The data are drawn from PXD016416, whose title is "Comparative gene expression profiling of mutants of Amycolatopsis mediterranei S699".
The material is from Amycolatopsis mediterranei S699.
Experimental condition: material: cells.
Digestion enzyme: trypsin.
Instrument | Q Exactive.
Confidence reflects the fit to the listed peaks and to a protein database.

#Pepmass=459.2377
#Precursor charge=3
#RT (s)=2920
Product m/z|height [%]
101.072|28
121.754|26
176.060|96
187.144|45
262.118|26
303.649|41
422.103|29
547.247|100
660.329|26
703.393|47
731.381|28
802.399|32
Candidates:
1. GAFNAIAALDDAAR | 0.90
Mods: none; Elemental formula: C59H94N18O20; Monoisotopic mass: 1374.6892 Da; Precursor mass error: +1.5 ppm; Cleavages seen: 4 of 13; Protein: threonine ammonia-lyase (RAM_44045, A0A9R0UDT4)
Fragment matches:
547.247,y5
660.329,y6
731.381,y7
802.399,y8
101.072,a2
262.118,int(FN)